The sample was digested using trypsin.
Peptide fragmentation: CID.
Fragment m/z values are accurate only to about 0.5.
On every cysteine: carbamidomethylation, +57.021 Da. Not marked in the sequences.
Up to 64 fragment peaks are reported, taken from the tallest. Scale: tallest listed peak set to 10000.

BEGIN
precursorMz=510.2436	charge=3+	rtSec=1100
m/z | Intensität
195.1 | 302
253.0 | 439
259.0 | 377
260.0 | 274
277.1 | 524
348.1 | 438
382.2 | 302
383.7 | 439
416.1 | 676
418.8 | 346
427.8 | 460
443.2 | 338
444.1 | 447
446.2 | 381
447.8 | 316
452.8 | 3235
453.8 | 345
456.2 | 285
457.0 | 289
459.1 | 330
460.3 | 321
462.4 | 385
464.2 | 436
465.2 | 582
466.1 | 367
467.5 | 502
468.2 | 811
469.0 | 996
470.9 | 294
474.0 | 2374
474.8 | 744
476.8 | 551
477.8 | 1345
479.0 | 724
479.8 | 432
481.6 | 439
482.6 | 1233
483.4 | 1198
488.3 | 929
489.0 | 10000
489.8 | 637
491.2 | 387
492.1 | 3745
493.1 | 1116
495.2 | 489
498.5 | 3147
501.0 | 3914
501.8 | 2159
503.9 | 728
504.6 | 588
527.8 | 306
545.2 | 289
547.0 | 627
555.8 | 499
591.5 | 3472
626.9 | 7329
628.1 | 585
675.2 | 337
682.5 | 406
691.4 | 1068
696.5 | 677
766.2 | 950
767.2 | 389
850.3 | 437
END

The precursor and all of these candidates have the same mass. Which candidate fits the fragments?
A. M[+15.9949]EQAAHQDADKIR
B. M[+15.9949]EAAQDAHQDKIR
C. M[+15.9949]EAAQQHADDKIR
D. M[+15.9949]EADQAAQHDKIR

C fits best. Looking at matched b and y ions, we get 7 for A, 10 for B, 12 for C and 6 for D.

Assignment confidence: 99%
Peak identities: 427.8 y7++; 492.1 y8++; 591.5 y10++; 626.9 y11++; 691.4 y12++; 277.1 b2; 348.1 b3; 675.2 b6